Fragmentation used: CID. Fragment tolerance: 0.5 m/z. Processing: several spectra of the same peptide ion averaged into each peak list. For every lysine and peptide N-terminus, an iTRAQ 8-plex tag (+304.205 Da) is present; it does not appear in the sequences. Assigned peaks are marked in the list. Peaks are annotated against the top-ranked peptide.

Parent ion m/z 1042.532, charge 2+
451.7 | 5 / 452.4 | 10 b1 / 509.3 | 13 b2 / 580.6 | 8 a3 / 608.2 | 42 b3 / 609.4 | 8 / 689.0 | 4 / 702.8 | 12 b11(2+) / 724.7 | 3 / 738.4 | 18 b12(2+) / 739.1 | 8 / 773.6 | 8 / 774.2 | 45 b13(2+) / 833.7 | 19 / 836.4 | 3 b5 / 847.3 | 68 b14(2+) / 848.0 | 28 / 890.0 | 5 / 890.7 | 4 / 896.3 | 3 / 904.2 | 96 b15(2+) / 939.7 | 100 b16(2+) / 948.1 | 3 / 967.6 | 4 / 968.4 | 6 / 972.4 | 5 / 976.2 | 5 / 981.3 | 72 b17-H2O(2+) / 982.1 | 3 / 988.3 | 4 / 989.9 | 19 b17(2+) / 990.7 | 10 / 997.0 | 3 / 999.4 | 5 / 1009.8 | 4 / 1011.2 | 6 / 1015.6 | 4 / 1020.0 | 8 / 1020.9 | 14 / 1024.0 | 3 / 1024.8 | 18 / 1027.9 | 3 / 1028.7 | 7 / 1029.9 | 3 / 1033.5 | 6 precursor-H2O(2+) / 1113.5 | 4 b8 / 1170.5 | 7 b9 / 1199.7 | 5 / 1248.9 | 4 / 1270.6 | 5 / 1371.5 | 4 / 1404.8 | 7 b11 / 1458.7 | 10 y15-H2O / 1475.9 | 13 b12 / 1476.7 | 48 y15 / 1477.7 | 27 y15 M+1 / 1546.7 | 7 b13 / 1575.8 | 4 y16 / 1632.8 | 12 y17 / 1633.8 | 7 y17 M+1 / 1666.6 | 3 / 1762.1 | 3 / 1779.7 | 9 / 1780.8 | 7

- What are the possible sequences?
  - FGVPMGYGGPHAAFLATS - 99%

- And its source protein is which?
  Glycine dehydrogenase (decarboxylating) 1, mitochondrial (GLDP1, Q94B78), residues 340 to 357 (shared; other genes: 1).

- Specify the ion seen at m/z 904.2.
  Identity of m/z 904.2: b15(2+) - the first 15 residues (FGVPMGYGGPHAAFL), charge 2+.

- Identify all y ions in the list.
  y15, y16 and y17.

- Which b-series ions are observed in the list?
  b1, b2, b3, b5, b8, b9, b11, b12, b13, b14, b15, b16 and b17.